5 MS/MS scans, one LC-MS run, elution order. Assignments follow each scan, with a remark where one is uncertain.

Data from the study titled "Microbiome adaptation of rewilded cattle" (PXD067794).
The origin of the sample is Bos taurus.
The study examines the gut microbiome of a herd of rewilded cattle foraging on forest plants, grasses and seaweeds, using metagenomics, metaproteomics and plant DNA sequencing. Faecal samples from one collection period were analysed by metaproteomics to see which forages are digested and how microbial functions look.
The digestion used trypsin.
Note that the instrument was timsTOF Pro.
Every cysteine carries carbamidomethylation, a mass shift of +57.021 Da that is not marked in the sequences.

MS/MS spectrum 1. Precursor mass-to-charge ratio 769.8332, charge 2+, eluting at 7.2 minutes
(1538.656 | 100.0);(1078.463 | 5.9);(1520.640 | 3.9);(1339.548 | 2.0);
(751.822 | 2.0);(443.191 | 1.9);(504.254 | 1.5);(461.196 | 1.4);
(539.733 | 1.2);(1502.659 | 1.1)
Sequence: AGASSSPCSETYHGK, probability 0.60
What each peak is: y_4 (504.254), y_9 (1078.463), y_9++ (539.733), y_12 (1339.548), b_6 (461.196), b_6-H2O (443.191), precursor (1538.656)

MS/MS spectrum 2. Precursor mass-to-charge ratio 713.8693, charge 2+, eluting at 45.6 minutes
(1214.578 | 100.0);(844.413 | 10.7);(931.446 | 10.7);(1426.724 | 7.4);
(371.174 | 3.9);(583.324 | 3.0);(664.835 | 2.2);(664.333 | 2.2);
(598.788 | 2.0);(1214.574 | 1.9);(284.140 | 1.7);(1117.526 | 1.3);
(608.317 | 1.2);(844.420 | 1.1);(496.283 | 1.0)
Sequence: VLPWSPEEVNTR, probability 0.90
What each peak is: y_7 (844.413), y_8 (931.446), y_9 (1117.526), y_10 (1214.578), y_11++ (664.333), b_5 (583.324), y_10-H2O++ (598.788), precursor (1426.724), int PW (284.140), int PWS (371.174), y_11++ isotope (664.835)

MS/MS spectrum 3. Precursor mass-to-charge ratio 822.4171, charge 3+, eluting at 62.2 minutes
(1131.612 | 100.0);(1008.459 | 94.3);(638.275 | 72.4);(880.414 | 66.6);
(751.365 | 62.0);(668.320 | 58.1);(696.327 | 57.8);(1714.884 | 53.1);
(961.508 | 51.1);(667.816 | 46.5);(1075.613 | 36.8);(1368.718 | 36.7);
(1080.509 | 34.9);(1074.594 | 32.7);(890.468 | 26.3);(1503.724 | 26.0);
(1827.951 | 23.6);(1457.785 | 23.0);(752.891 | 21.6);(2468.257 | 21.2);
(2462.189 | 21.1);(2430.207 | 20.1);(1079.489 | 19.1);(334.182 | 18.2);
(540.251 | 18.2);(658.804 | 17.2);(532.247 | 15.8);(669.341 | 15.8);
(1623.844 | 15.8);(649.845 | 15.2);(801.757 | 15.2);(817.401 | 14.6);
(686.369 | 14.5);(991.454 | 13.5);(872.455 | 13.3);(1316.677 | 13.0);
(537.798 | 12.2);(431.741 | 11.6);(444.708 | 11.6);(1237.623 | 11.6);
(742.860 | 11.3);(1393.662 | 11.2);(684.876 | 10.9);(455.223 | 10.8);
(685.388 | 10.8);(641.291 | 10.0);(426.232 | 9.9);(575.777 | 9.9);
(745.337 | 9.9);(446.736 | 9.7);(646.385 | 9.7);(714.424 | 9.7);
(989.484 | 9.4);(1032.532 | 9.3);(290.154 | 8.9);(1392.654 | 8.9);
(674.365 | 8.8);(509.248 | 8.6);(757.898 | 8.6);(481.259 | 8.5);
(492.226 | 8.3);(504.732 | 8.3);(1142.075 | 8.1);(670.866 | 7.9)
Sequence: (pyro)-QSGAIIHTVALGPSAAQELEQM(ox)SK, probability 0.90
What each peak is: y_4 (509.248), y_5 (638.275), y_6 (751.365), y_7 (880.414), y_8 (1008.459), y_8++ (504.732), y_9 (1079.489), y_9++ (540.251), y_10++ (575.777), y_12++ (667.816), y_13++ (696.327), b_9 (890.468), b_10 (961.508), b_10++ (481.259), b_11 (1074.594), b_11++ (537.798), b_12 (1131.612), b_16 (1457.785), b_18 (1714.884), b_19 (1827.951), y_8-NH3 (991.454), y_12-H2O++ (658.804), b_9-H2O (872.455), b_14-NH3++ (649.845), b_15-H2O (1368.718), b_15-H2O++ (684.876), int PSAAQ (455.223), y_12++ isotope (668.320)

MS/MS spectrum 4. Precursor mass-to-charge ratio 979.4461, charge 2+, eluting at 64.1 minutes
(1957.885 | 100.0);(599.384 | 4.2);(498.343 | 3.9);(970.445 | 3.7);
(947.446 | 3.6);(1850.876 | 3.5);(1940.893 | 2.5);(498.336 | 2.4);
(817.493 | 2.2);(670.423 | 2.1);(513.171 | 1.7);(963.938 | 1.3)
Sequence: YM(ox)DSGFGM(ox)GYFATPLIR, probability 0.90
What each peak is: y_4 (498.343), y_5 (599.384), y_6 (670.423), y_7 (817.493), b_4 (513.171), precursor-CH4SO++ (947.446), precursor-H2O++ (970.445), precursor (1957.885)

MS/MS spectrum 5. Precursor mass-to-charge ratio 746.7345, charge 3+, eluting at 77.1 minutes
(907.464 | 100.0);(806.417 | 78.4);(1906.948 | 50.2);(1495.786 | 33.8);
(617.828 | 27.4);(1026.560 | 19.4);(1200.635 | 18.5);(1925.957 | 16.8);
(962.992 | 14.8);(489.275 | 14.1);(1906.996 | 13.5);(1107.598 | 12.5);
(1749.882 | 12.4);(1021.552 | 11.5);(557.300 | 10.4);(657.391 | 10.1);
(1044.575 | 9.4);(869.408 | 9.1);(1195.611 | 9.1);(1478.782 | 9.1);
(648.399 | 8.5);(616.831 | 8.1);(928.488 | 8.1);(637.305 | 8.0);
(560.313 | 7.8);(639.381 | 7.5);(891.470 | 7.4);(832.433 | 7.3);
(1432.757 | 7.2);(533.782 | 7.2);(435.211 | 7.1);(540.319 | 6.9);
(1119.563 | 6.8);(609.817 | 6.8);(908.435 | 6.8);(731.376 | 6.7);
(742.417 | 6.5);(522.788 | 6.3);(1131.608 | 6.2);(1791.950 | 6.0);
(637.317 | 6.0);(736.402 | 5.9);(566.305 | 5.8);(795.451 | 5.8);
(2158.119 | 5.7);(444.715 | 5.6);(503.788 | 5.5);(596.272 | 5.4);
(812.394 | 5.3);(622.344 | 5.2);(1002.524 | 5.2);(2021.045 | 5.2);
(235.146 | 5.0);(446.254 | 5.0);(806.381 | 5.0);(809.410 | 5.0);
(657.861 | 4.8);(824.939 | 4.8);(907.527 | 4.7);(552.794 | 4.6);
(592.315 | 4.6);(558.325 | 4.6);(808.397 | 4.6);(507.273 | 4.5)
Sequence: ISLPFVNSSVSSLTGLM(ox)SNIR, probability 0.90
What each peak is: y_4 (489.275), y_7 (806.417), y_8 (907.464), y_10 (1107.598), y_18++ (962.992), b_5 (558.325), b_6 (657.391), b_10 (1044.575), b_11 (1131.608), b_14 (1432.757), b_17 (1749.882), y_6-H2O (731.376), y_7-CH4SO (742.417), y_9-H2O (1002.524), y_16-NH3++ (832.433), y_18-H2O (1906.948), y_19-NH3 (2021.045), b_5-H2O (540.319), b_6-H2O (639.381), b_9-NH3 (928.488), b_10-H2O (1026.560), b_12-H2O (1200.635)